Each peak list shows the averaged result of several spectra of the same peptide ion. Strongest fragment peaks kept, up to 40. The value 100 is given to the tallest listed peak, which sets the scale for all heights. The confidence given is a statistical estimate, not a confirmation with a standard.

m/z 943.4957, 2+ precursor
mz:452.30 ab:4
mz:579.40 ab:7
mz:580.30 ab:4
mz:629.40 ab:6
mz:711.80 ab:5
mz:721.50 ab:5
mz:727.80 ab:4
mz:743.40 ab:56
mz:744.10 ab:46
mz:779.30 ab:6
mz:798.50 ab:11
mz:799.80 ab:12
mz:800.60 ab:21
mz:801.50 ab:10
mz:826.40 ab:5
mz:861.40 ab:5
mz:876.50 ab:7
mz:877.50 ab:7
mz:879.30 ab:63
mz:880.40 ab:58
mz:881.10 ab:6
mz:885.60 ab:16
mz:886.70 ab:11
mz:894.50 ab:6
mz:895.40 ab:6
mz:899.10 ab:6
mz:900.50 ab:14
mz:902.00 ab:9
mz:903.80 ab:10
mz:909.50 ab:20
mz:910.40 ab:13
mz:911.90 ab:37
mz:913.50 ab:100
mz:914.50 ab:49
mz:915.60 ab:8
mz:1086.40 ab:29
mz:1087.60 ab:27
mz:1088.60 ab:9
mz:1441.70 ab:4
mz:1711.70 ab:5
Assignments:
579.40 y(5)
779.30 y(7)
800.60 b(7)
801.50 b(7) M+1
876.50 y(8)
913.50 b(8)
914.50 b(8) M+1
1086.40 y(10)
1711.70 b(16)
Potential peptides: {"VAYLPQQLPPAEGM(ox)TVR": "90%"}
Mods: oxidation on M14
Formula: C84H136N22O25S
Calculated monoisotopic mass: 1884.9768 Da
Protein match: Iron(3+)-hydroxamate import ATP-binding protein FhuC (fhuC, P07821)
Residues: 87-103
Order taken from the database: V1-Q7, A11-E12, G13-V16

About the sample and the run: In terms of species, the sample is from Escherichia coli. Fragmentation type: CID. The fragment scans are low resolution (about ±0.5 m/z).